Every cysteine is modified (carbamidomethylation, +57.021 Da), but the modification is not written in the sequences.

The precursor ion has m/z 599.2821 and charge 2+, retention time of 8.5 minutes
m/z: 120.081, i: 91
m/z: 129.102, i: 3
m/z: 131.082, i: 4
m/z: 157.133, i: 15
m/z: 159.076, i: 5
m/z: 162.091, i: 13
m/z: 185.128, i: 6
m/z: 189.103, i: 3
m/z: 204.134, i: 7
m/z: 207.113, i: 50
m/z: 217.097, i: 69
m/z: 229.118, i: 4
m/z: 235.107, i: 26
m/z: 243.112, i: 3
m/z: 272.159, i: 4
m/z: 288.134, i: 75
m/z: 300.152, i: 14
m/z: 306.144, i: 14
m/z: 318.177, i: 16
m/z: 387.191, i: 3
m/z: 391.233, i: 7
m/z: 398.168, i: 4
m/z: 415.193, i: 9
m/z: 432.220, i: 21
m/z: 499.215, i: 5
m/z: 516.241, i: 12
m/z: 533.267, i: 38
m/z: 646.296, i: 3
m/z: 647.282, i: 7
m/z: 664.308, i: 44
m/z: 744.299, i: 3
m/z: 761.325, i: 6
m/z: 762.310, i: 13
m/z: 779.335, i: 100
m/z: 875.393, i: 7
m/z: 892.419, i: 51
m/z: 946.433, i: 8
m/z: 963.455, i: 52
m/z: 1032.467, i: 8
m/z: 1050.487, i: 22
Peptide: FSALDMTNNGK (99%)
Modified residues: none
Formula: C50H80N14O18S
Precursor error: +0.1 ppm
Explained intensity: 94%
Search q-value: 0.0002
Precursor neutral mass: 1196.550 Da
Stretches of unproven order: G10-K11
Labelled peaks:
m/z: 120.081, i: 91, assignment: imm. F
m/z: 129.102, i: 3, assignment: y1-H2O
m/z: 131.082, i: 4, assignment: int. SA-CO
m/z: 157.133, i: 15, assignment: int. AL-CO
m/z: 159.076, i: 5, assignment: int. SA
m/z: 162.091, i: 13, assignment: n/a
m/z: 185.128, i: 6, assignment: int. AL
m/z: 189.103, i: 3, assignment: n/a
m/z: 204.134, i: 7, assignment: y2
m/z: 207.113, i: 50, assignment: a2
m/z: 217.097, i: 69, assignment: b2-H2O
m/z: 229.118, i: 4, assignment: int. LD
m/z: 235.107, i: 26, assignment: b2
m/z: 243.112, i: 3, assignment: n/a
m/z: 272.159, i: 4, assignment: int. SAL
m/z: 288.134, i: 75, assignment: b3-H2O
m/z: 300.152, i: 14, assignment: n/a
m/z: 306.144, i: 14, assignment: b3
m/z: 318.177, i: 16, assignment: y3
m/z: 387.191, i: 3, assignment: n/a
m/z: 391.233, i: 7, assignment: n/a
m/z: 398.168, i: 4, assignment: n/a
m/z: 415.193, i: 9, assignment: y4-NH3
m/z: 432.220, i: 21, assignment: y4
m/z: 499.215, i: 5, assignment: n/a
m/z: 516.241, i: 12, assignment: b5-H2O
m/z: 533.267, i: 38, assignment: y5
m/z: 646.296, i: 3, assignment: y6-H2O
m/z: 647.282, i: 7, assignment: b6-H2O
m/z: 664.308, i: 44, assignment: y6
m/z: 744.299, i: 3, assignment: n/a
m/z: 761.325, i: 6, assignment: y7-H2O
m/z: 762.310, i: 13, assignment: y7-NH3
m/z: 779.335, i: 100, assignment: y7
m/z: 875.393, i: 7, assignment: y8-NH3
m/z: 892.419, i: 51, assignment: y8
m/z: 946.433, i: 8, assignment: y9-NH3
m/z: 963.455, i: 52, assignment: y9
m/z: 1032.467, i: 8, assignment: y10-H2O
m/z: 1050.487, i: 22, assignment: y10

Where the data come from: The sample: material: cells. Digestion was done with trypsin. The spectra were recorded on Orbitrap Fusion Lumos.